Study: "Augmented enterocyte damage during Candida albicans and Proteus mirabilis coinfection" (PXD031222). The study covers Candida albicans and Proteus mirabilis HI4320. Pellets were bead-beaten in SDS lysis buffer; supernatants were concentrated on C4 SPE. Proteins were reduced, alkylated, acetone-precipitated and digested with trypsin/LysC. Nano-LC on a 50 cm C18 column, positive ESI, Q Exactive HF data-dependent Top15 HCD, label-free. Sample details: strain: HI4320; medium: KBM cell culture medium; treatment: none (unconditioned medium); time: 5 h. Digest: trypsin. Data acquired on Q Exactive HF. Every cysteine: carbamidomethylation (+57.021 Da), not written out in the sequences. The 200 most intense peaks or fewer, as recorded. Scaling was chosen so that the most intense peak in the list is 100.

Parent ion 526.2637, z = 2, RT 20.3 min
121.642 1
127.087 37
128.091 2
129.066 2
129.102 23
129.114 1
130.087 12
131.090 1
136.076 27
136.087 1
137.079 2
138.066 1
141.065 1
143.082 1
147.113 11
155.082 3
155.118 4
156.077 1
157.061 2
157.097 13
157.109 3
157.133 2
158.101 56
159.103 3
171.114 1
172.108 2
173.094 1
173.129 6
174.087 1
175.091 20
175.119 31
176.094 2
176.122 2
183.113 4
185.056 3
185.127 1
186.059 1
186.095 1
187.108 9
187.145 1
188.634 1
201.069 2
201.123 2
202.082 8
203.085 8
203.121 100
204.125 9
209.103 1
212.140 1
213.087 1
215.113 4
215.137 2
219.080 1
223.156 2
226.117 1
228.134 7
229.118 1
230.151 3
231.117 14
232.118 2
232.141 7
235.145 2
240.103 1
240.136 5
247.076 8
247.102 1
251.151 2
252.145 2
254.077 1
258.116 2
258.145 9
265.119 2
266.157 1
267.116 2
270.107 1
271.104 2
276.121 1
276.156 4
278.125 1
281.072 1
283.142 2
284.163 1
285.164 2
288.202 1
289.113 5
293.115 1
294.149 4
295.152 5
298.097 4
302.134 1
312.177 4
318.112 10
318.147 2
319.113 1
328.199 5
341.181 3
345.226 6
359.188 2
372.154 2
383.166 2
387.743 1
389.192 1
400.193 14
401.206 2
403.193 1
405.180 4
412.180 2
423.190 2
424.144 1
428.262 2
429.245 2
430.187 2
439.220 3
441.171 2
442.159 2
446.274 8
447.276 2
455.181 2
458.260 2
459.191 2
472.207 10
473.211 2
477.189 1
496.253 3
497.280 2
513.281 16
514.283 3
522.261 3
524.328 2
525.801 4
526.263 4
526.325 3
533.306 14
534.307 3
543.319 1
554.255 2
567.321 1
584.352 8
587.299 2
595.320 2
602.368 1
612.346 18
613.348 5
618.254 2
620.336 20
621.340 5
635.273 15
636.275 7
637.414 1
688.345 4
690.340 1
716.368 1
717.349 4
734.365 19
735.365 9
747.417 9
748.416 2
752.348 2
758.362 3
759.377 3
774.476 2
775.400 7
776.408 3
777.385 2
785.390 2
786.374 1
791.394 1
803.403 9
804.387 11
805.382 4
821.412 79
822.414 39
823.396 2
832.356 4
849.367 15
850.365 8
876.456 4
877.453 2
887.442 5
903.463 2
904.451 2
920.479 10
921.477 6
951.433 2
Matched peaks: 203.121 is a2, 821.412 is y8, 822.414 is y8 isotope, 175.119 is y1, 620.336 is y6, 533.306 is y5, 231.117 is b2, 804.387 is y8-NH3, 920.479 is y9, 187.108 is internal VS, 803.403 is y8-H2O, 204.125 is a2 isotope, 446.274 is y4, 202.082 is internal SN, 232.141 is y2, 345.226 is y3, 921.477 is y9 isotope, 621.340 is y6 isotope, 289.113 is internal SNS, 328.199 is y3-NH3, 717.349 is y7-NH3, 215.113 is y2-NH3, 526.263 is precursor²⁺, 534.307 is y5 isotope, 157.109 is y1-H2O, 271.104 is internal SNS-H2O, 176.122 is y1 isotope, 903.463 is y9-NH3, 429.245 is y4-NH3, 318.147 is b3, 447.276 is y4 isotope, 232.118 is b2 isotope, 428.262 is y4-H2O, 215.137 is internal TL, 276.121 is internal SST, 716.368 is y7-H2O, 174.087 is internal SN-CO, 129.114 is imm. R, 187.145 is internal TL-CO, 171.114 is internal LG
Suggested sequence: MVSNSSTLGR
Probability correct: 0.99
Alternative assignments: nothing close
Elemental formula: C41H74N14O16S
Theoretical neutral mass: 1050.5128 Da
Error: +0.1 ppm
Source protein: Succinate dehydrogenase hydrophobic membrane anchor subunit (sdhD, B4ESQ6)
Precursor neutral mass: 1050.513 Da
Likely interfering peptide: AMDVYCHR (2+, m/z 526.23): 203.085 is b2, 312.177 is y2, 318.112 is b3, 472.207 is y3, 635.273 is y4, 849.367 is y6